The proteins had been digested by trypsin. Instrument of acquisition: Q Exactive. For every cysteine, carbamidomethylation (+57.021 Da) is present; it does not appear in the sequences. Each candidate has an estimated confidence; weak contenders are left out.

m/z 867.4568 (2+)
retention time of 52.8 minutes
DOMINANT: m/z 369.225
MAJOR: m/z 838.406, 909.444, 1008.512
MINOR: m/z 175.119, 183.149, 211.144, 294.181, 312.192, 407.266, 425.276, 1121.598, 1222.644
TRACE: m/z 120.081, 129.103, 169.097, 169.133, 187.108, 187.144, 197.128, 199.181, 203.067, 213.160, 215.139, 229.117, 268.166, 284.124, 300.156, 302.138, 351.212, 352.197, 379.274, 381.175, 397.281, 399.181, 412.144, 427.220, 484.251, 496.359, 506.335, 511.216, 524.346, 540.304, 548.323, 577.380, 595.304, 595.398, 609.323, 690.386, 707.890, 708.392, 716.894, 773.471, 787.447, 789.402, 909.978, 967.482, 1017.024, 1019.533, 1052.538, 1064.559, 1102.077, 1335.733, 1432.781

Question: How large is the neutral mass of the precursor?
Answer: Applying (m/z − 1.00728) × 2 yields 1732.899 Da.

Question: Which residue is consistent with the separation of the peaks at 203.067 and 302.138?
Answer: The observed gap, 99.071, agrees with the residue mass of valine (V), 99.068.

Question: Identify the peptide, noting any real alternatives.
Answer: DSVPLTIVAPAADDPPR 99%

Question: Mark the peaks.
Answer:
* 169.10 = int(AP)
* 169.13 = int(VP-CO)
* 175.12 = y1
* 183.15 = int(PL-CO)
* 187.11 = int(SV)
* 187.14 = int(LT-CO)
* 197.13 = int(VP)
* 203.07 = b2
* 211.14 = int(PL)
* 213.16 = int(IV)
* 215.14 = int(LT)
* 268.17 = int(VAP)
* 284.12 = b3-H2O
* 294.18 = int(PLT-H2O)
* 302.14 = b3
* 312.19 = int(PLT)
* 351.21 = y3-H2O
* 352.20 = y3-NH3
* 369.23 = y3
* 381.18 = b4-H2O
* 425.28 = int(PLTI)
* 484.25 = y4
* 524.35 = int(PLTIV)
* 595.30 = b6-H2O
* 707.89 = y14-H2O(2+)
* 708.39 = b7-H2O
* 716.89 = y14(2+)
* 838.41 = y8
* 909.44 = y9
* 1008.51 = y10
* 1121.60 = y11
* 1222.64 = y12
* 1335.73 = y13
* 1432.78 = y14

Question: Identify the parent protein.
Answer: Dienelactone hydrolase domain-containing protein (FRAAL2875, Q0RLT5), residues 31 to 47.

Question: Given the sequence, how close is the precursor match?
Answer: The calculated value is m/z 867.4571, and the resulting error is -0.3 ppm.